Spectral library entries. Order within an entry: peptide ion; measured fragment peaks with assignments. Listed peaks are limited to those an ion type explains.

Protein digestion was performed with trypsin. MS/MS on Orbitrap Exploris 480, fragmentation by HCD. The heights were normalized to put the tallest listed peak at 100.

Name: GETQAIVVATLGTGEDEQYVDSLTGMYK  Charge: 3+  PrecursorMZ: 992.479
101.071 7 (immonium Q)
129.102 8 (y1-H2O)
130.086 9 (y1-NH3)
136.076 19 (immonium Y)
147.113 22 (y1)
159.076 9 (a2)
187.071 21 (b2)
230.113 20 (int. TQ)
245.077 6 (int. ED)
254.149 6 (int. VAT-H2O)
258.108 5 (int. EQ)
270.107 7 (b3-H2O)
272.159 10 (int. VAT)
288.117 10 (b3)
301.150 12 (int. TQA)
310.175 41 (y2)
359.154 7 (int. ETQ)
373.134 6 (int. DEQ)
398.169 8 (b4-H2O)
414.232 7 (int. TQAI)
416.178 5 (b4)
441.213 10 (y3)
469.203 11 (b5-H2O)
470.189 11 (b5-NH3)
487.214 38 (b5)
498.237 39 (y4)
572.302 10 (a6)
582.285 17 (b6-H2O)
583.274 13 (b6-NH3)
599.284 43 (y5)
600.296 53 (b6)
671.373 8 (a7)
681.359 17 (b7-H2O)
699.369 47 (b7)
712.371 15 (y6)
780.424 10 (b8-H2O)
798.435 35 (b8)
799.410 52 (y7)
869.471 18 (b9)
914.427 100 (y8)
918.400 6 (y16²⁺)
938.391 6 (y17-NH3²⁺)
946.911 11 (y17²⁺)
952.513 12 (b10-H2O)
970.512 13 (b10)
995.475 6 (y9-H2O)
1003.450 16 (y18²⁺)
1013.495 86 (y9)
1053.984 8 (y19²⁺)
1065.592 12 (b11-H2O)
1089.510 6 (y20²⁺)
1176.558 76 (y10)
1287.593 10 (y11-NH3)
1304.620 28 (y11)
1433.656 16 (y12)
1548.685 23 (y13)
1677.747 7 (y14)
1734.766 17 (y15)
1835.797 7 (y16)
1892.819 18 (y17)
Confidence in the match: very strong

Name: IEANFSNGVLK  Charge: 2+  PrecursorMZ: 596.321
102.055 10 (immonium E)
120.081 12 (immonium F)
129.102 8 (y1-H2O)
130.086 5 (y1-NH3)
147.113 14 (y1)
173.092 4 (int. EA-CO)
183.076 3 (int. EA-H2O)
186.087 5 (int. AN)
201.087 2 (int. EA)
202.082 2 (int. SN)
215.139 73 (a2)
243.134 72 (b2)
260.197 13 (y2)
297.118 3 (int. EAN-H2O)
314.171 10 (b3)
315.130 3 (int. EAN)
416.287 6 (y4)
428.212 3 (b4)
575.282 3 (b5)
587.809 3 (precursor-NH3²⁺)
617.362 30 (y6)
764.431 28 (y7)
878.475 29 (y8)
932.485 11 (y9-NH3)
949.511 100 (y9)
1060.540 7 (y10-H2O)
1078.552 31 (y10)
Confidence in the match: very strong

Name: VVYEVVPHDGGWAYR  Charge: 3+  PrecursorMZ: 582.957
102.055 3 (immonium E)
110.072 5 (immonium H)
136.076 41 (immonium Y)
159.092 4 (immonium W)
171.149 100 (a2)
175.119 7 (y1)
197.128 4 (int. VP)
199.144 35 (b2)
201.124 8 (int. EV-CO)
229.118 11 (int. EV)
235.119 9 (int. PH)
235.145 3 (int. VY-CO)
263.140 3 (int. VY)
265.118 11 (int. YE-CO)
293.113 49 (int. YE)
328.186 11 (int. EVV)
350.145 3 (int. PHD)
362.208 2 (b3)
392.181 46 (int. VYE)
463.256 5 (a4)
481.215 14 (y8²⁺)
491.249 8 (b4)
520.741 3 (y9-H2O²⁺)
529.743 52 (y9²⁺)
579.279 7 (y10²⁺)
628.813 4 (y11²⁺)
652.319 5 (y5)
684.329 4 (y12-H2O²⁺)
693.331 5 (y12²⁺)
709.342 13 (y6)
774.864 12 (y13²⁺)
824.371 20 (y7)
961.426 8 (y8)
1058.479 95 (y9)
1157.545 7 (y10)
1256.612 4 (y11)
Confidence in the match: very strong

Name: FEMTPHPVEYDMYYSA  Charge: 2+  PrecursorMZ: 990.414
102.056 1 (immonium E)
104.053 13 (immonium M)
120.081 12 (immonium F)
136.076 100 (immonium Y)
159.075 3 (y2-H2O)
177.087 19 (y2)
223.108 7 (int. YS-CO)
233.092 2 (int. YS-H2O)
247.073 1 (int. DM)
249.123 6 (a2)
251.102 18 (int. YS)
267.115 2 (int. MY-CO)
277.118 11 (b2)
295.110 2 (int. MY)
299.140 7 (int. YY-CO)
322.137 4 (y3-H2O)
327.134 6 (int. YY)
340.151 11 (y3)
414.164 3 (int. YYS)
485.198 2 (y4-H2O)
509.203 1 (b4)
673.793 4 (b11²⁺)
739.316 1 (b12²⁺)
743.309 5 (b6)
939.429 5 (b8)
981.917 1 (precursor-NH3²⁺)
1068.481 4 (b9)
1231.531 3 (b10)
1346.574 16 (b11)
1471.628 1 (y12)
1477.615 26 (b12)
1612.680 5 (a13)
1640.680 23 (b13)
1803.716 3 (b14)
1804.734 4 (b14 iso1)
Confidence in the match: very strong

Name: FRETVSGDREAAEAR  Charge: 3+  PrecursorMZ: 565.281
102.055 4 (immonium E)
112.087 7 (immonium R-NH3)
120.081 15 (immonium F)
158.093 10 (y1-NH3)
175.119 22 (y1)
246.156 100 (y2)
287.153 16 (b2-NH3)
304.176 6 (b2)
393.196 5 (y7-NH3²⁺)
401.713 28 (y7²⁺)
446.236 6 (y4)
517.267 7 (y5)
524.761 15 (b9²⁺)
531.251 4 (y10²⁺)
559.277 6 (precursor-H2O³⁺)
559.605 8 (precursor-NH3³⁺)
580.779 4 (y11²⁺)
631.312 10 (y12²⁺)
633.331 6 (b5)
646.316 13 (y6)
660.316 7 (b12²⁺)
686.832 7 (y13-H2O²⁺)
695.828 23 (y13²⁺)
724.843 87 (b13²⁺)
760.362 13 (b14²⁺)
765.380 5 (y14-NH3²⁺)
765.877 8 (y14-NH3²⁺ iso1)
892.413 21 (b8)
Confidence in the match: very strong

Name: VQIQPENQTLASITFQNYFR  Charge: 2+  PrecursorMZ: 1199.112
101.071 3 (immonium Q)
175.119 9 (y1)
200.139 3 (a2)
211.108 11 (b2-NH3)
214.154 2 (int. QI-CO)
227.103 4 (int. PE)
228.134 100 (b2)
242.150 15 (int. QI)
322.187 8 (y2)
341.145 6 (int. PEN)
341.218 38 (b3)
355.159 2 (int. QPE)
370.207 7 (int. QIQ)
441.282 3 (a4)
452.253 3 (b4-NH3)
469.203 8 (int. QPEN)
469.278 18 (b4)
485.249 5 (y3)
553.237 2 (int. FQNY)
570.248 4 (int. PENQT)
599.293 9 (y4)
683.339 5 (int. PENQTL)
695.370 2 (b6)
727.352 12 (y5)
809.415 3 (b7)
874.420 12 (y6)
920.450 3 (b8-NH3)
937.471 5 (b8)
964.981 5 (y16²⁺)
975.469 31 (y7)
1020.504 8 (b9-H2O)
1038.523 3 (b9)
1088.558 9 (y8)
1089.555 10 (y8 iso1)
1134.581 2 (b10-NH3)
1175.586 24 (y9)
1176.588 31 (y9 iso1)
1205.623 2 (b11-NH3)
1246.620 23 (y10)
1359.711 11 (y11)
1460.752 12 (y12)
1588.817 6 (y13)
1589.817 10 (y13 iso1)
1928.951 23 (y16)
2058.022 5 (b18-H2O)
Confidence in the match: very strong